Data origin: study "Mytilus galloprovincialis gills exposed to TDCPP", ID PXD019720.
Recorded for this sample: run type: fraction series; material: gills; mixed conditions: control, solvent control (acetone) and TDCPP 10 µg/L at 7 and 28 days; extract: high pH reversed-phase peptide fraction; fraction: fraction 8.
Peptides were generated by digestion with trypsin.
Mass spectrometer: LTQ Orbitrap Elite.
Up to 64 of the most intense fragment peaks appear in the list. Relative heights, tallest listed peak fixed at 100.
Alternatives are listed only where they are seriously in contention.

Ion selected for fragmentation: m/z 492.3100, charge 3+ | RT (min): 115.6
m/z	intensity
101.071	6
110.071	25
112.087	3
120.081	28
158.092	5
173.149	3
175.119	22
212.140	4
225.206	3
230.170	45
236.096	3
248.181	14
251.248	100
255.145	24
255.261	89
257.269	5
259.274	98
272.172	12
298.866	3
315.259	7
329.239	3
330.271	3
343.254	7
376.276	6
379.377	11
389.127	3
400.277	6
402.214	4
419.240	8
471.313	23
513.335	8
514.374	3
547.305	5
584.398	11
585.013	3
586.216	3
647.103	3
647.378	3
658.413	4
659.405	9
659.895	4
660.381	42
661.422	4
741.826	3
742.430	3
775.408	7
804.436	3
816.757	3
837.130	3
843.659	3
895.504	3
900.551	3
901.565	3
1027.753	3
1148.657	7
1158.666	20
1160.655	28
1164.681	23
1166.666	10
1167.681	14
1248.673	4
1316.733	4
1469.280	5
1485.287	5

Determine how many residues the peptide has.
Peptide length = 8 residues.

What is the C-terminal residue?
R, arginine.

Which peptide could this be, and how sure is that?
(+229.16)-LK(+229.16)DLQFPR
Est. probability: 99%

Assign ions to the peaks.
230.170 -> cleaved tag, 660.381 -> y5, 120.081 -> imm. F, 255.145 -> y2-NH3, 175.119 -> y1, 272.172 -> y2, 419.240 -> y3, 775.408 -> y6, 315.259 -> a1, 343.254 -> b1, 101.071 -> imm. Q, 158.092 -> y1-NH3, 402.214 -> y3-NH3, 112.087 -> imm. R-NH3